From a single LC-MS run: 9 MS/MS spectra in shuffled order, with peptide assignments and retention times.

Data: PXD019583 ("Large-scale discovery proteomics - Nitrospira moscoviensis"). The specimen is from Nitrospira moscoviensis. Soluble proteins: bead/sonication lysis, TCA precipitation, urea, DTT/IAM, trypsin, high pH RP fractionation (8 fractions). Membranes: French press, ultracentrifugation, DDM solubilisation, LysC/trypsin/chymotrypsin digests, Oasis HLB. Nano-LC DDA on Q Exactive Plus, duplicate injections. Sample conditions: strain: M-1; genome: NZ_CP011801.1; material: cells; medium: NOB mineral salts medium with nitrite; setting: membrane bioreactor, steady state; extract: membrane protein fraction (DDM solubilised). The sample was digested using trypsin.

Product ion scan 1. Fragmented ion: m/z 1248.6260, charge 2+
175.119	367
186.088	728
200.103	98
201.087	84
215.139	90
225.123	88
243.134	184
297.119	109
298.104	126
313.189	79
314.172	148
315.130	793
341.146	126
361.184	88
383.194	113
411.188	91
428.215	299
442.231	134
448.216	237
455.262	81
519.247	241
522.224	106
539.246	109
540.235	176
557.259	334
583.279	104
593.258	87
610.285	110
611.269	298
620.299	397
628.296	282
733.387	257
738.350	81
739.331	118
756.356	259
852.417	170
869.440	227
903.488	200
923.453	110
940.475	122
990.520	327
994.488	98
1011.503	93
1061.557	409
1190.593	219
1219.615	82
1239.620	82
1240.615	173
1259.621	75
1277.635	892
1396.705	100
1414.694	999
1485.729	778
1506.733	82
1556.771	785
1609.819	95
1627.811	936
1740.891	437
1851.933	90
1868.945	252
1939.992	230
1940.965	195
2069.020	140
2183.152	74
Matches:
- NAELEAQLAAAHSEASGLLTASGER, probability 99%
Peak annotations:
y14 1414.694
y17 1627.811
y13 1277.635
b3 315.130
y16 1556.771
y15 1485.729
b2 186.088
y18 1740.891
y11 1061.557
y6 620.299
y1 175.119
b5 557.259
y10 990.520
b4 428.215
b6-NH3 611.269
b6 628.296
b7 756.356
y7 733.387
y19 1868.945
y5 519.247
y4 448.216
y20 1939.992
b8 869.440
y12 1190.593
y9 903.488
EL internal 243.134
b5-NH3 540.235
b8-NH3 852.417
AEL internal 314.172
y21 2069.020
LEAQ internal 442.231
b3-NH3 298.104
b9 940.475
b7-NH3 739.331
b6-H2O 610.285
b9-NH3 923.453
b5-H2O 539.246
b3-H2O 297.119
y14-H2O 1396.705
AQ internal 200.103
b10-NH3 994.488
y17-H2O 1609.819
b10 1011.503
b4-NH3 411.188
y19-NH3 1851.933
LT internal 215.139
y3 361.184
EL-H2O internal 225.123
AE internal 201.087
b12 1219.615
p-H2O++ 1239.620
b15 1506.733
b7-H2O 738.350
AQL internal 313.189
y13-H2O 1259.621
RT: 32.3 min

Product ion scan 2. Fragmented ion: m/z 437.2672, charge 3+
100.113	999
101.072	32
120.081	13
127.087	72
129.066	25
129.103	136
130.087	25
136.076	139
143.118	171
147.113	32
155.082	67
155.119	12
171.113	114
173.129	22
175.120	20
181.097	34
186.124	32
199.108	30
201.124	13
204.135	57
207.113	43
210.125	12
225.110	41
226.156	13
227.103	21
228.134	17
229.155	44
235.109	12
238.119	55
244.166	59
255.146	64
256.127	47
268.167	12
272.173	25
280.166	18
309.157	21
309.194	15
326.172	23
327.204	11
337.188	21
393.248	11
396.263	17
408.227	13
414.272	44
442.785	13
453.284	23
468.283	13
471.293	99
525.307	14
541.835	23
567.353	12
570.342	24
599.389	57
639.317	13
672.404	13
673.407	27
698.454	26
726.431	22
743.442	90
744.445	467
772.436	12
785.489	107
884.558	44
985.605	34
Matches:
- VAGPTVSVKGPLGK, probability 99%
Peak annotations:
a2 143.118
y1-H2O 129.103
b2 171.113
y8 785.489
y5 471.293
y2 204.135
y6 599.389
y4 414.272
y9 884.558
y10 985.605
y2-H2O 186.124
y1 147.113
y7 698.454
y1-NH3 130.087
y12++ 570.342
y11++ 541.835
b3 228.134
y4-H2O 396.263
b6 525.307
y9++ 442.785
b5-H2O 408.227
b3-H2O 210.125
GPL internal 268.167
y8++ 393.248
RT: 15.9 min

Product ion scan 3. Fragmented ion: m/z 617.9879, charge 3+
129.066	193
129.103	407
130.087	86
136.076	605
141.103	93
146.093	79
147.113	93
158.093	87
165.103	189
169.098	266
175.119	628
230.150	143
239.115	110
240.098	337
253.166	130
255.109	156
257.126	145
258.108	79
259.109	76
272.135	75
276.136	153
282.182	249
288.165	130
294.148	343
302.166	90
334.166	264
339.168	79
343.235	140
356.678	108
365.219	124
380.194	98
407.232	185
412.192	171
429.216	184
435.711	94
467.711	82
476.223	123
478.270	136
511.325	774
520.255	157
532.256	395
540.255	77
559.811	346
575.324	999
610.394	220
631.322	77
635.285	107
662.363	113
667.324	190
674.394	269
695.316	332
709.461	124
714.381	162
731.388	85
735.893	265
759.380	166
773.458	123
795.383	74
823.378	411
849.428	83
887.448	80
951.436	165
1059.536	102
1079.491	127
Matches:
- LRDM(+15.99)YQQQVVPALM(+15.99)K, probability 99%
Peak annotations:
y5 575.324
y5-CH4SO 511.325
Imm-Y 136.076
b6 823.378
y1-H2O 129.103
b4 532.256
y2 294.148
b5 695.316
y6 674.394
PAL internal 282.182
y6-CH4SO 610.394
a5 667.324
y3 407.232
PALM(+15.99) internal 429.216
b6++ 412.192
b6-CH4SO 759.380
b7 951.436
y2-H2O 276.136
y2-CH4SO 230.150
y3-CH4SO 343.235
y4 478.270
y5++ 288.165
b2-NH3 253.166
b8 1079.491
y7-CH4SO 709.461
y7 773.458
b7++ 476.223
y1 147.113
y1-NH3 130.087
b7-NH3++ 467.711
b8++ 540.255
b5-CH4SO 631.322
a6 795.383
RT: 18.9 min

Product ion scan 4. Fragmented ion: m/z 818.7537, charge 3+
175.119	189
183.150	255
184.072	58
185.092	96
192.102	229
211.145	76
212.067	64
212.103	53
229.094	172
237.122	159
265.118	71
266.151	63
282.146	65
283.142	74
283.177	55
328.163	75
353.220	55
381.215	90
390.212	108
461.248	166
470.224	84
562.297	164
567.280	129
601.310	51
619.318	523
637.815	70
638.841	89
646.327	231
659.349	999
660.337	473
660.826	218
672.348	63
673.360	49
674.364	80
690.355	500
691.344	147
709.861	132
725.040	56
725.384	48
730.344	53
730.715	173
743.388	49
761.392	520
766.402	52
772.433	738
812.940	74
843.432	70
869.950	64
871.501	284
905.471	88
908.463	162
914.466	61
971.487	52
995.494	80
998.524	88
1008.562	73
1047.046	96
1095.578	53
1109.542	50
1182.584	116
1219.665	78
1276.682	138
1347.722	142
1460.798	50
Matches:
- YTPPSVADYIAGPNHVLPTGGTAR, probability 99%
Peak annotations:
y7 659.349
y8 772.433
y9 871.501
y1 175.119
y22+++ 730.715
y5 461.248
y6 562.297
a2 237.122
y14 1347.722
y13 1276.682
PPSVAD internal 567.280
y21++ 1047.046
PPSV internal 381.215
y13++ 638.841
y20++ 998.524
y18++ 905.471
PSVAD internal 470.224
y14++ 674.364
y12 1219.665
y10 1008.562
b2 265.118
PPS internal 282.146
y17++ 869.950
y22++ 1095.578
y15 1460.798
RT: 28.9 min

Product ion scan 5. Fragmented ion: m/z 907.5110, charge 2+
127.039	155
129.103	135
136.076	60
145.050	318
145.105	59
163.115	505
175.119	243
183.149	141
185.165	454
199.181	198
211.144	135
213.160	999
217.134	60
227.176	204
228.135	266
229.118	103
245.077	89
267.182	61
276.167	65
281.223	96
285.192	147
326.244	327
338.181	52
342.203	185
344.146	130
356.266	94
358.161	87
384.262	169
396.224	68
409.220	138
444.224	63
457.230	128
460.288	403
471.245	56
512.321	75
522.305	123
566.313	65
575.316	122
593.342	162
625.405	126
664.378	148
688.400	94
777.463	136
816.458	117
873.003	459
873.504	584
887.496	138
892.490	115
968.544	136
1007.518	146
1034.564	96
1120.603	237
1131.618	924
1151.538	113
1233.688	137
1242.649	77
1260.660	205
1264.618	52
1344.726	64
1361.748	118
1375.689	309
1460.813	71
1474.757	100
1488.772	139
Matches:
- VLLLDEPFAQIDALTR, probability 99%
Peak annotations:
b2 213.160
y10 1131.618
a2 185.165
y4 460.288
b3 326.244
y12 1375.689
y1 175.119
y11 1260.660
LL internal 227.176
LL-CO internal 199.181
LLD internal 342.203
y13 1488.772
y8 887.496
y5 575.316
y7 816.458
LD internal 229.118
y9 1034.564
y6 688.400
DE internal 245.077
LDE internal 358.161
y11-H2O 1242.649
y10++ 566.313
y2 276.167
PFAQ internal 444.224
LLDE internal 471.245
RT: 38.9 min

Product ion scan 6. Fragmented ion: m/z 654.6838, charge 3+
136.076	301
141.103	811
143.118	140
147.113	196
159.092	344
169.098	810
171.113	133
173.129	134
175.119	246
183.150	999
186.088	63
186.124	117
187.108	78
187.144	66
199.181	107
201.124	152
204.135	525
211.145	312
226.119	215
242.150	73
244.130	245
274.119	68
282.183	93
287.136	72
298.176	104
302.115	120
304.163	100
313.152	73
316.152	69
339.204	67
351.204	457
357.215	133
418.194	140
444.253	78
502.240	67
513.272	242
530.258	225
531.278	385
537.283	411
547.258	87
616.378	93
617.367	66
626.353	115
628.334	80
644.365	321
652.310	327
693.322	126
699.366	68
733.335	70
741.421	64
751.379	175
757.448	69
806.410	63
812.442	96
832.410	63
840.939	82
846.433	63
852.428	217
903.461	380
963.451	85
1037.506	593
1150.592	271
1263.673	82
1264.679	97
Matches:
- APISSDKLIGQTVDWFGK, probability 99%
Peak annotations:
PI-CO internal 183.150
a2 141.103
b2 169.098
y9 1037.506
y2 204.135
y3 351.204
y4 537.283
Imm-W 159.092
y5 652.310
PI internal 211.145
y10 1150.592
DK internal 244.130
y7 852.428
y1 147.113
y6 751.379
IS internal 201.124
IG-CO internal 143.118
SSDK internal 418.194
IS-CO internal 173.129
DKL internal 357.215
IG internal 171.113
DW internal 302.115
y2-H2O 186.124
PIS internal 298.176
y11 isotope 1264.679
b3 282.183
y8-NH3 963.451
y11 1263.673
y15++ 840.939
PISSDK internal 628.334
y2-NH3 187.108
GQT internal 287.136
TVD internal 316.152
DW-CO internal 274.119
b7 699.366
GQ internal 186.088
RT: 32.6 min

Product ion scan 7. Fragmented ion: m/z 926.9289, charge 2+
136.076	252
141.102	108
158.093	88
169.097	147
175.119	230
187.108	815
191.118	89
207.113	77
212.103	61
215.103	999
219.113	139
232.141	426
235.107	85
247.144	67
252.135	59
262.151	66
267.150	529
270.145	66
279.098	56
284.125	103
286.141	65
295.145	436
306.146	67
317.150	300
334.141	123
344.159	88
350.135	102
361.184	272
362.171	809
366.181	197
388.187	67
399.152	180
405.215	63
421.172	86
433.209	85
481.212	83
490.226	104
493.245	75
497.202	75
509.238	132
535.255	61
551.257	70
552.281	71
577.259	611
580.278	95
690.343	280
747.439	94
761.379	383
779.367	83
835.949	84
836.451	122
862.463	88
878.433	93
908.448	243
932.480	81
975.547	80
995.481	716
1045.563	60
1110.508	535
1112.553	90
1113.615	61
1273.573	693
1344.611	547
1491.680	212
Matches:
- DVFFAYDSFAISEEGR, probability 99%
Peak annotations:
b2 215.103
a2 187.108
b3 362.171
y9 995.481
y11 1273.573
y5 577.259
y12 1344.611
y10 1110.508
FF-CO internal 267.150
FF internal 295.145
y2 232.141
y7 761.379
y6 690.343
y3 361.184
Imm-Y 136.076
y8 908.448
y1 175.119
y13 1491.680
FFA internal 366.181
FA internal 219.113
b4 509.238
y4 490.226
AYD internal 350.135
b5 580.278
FA-CO internal 191.118
y1-NH3 158.093
b3-H2O 344.159
DSFA internal 421.172
AY internal 235.107
AY-CO internal 207.113
FAYD internal 497.202
a5 552.281
VF internal 247.144
SFA internal 306.146
YD internal 279.098
RT: 38.1 min

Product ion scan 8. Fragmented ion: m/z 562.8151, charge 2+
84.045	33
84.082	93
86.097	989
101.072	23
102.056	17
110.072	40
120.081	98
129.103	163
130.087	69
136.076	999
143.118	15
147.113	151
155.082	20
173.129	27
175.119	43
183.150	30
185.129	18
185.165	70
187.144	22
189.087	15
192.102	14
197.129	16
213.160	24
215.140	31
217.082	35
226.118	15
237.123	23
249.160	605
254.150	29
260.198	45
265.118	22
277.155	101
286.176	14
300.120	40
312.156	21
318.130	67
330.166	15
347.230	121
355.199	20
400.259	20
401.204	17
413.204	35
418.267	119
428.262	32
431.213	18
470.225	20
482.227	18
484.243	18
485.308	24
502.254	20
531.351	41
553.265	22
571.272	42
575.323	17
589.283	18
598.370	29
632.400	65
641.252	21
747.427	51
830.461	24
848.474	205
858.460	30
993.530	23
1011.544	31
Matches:
- LYTDTIASIK, probability 99%
Peak annotations:
Imm-Y 136.076
Imm-L/I 86.097
a2 249.160
y8 848.474
y1-H2O 129.103
y1 147.113
y3 347.230
y4 418.267
b2 277.155
Imm-K-NH3 84.082
y1-NH3 130.087
TDT internal 318.130
y6 632.400
y7 747.427
y2 260.198
y5 531.351
TDT-H2O internal 300.120
TD internal 217.082
y9 1011.544
TI internal 215.140
y8-H2O 830.461
YT-CO internal 237.123
y9-H2O 993.530
YT internal 265.118
TI-CO internal 187.144
DTI-H2O internal 312.156
y4-H2O 400.259
IA internal 185.129
TDTI internal 431.213
DTIA internal 401.204
TI-H2O internal 197.129
DTI internal 330.166
TD-CO internal 189.087
TIA internal 286.176
RT: 21.6 min

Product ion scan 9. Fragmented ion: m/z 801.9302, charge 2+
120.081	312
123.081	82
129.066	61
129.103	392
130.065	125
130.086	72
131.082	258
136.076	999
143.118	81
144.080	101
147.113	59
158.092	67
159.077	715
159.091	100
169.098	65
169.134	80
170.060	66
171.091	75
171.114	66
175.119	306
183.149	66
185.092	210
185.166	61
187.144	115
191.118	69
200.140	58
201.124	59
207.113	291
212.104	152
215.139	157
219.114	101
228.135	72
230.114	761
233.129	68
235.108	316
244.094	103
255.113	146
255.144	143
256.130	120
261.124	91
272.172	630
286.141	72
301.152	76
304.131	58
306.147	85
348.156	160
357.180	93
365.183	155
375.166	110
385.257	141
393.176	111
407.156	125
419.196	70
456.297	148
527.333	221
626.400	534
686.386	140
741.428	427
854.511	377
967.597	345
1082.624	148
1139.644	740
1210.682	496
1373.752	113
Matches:
- SAAYAGDLLDVAAIPR, probability 99%
Peak annotations:
Imm-Y 136.076
b3 230.114
y11 1139.644
b2 159.077
y2 272.172
y6 626.400
y12 1210.682
y7 741.428
y8 854.511
y9 967.597
AY internal 235.108
y1 175.119
AY-CO internal 207.113
a2 131.082
y5 527.333
a4 365.183
b3-H2O 212.104
y4 456.297
y10 1082.624
y2-NH3 255.144
y3 385.257
YAGD internal 407.156
y13 1373.752
b4 393.176
b4-H2O 375.166
AGD internal 244.094
AGDL internal 357.180
AAY internal 306.147
VA-CO internal 143.118
GDL internal 286.141
y1-NH3 158.092
VA internal 171.114
AG internal 129.066
RT: 32.7 min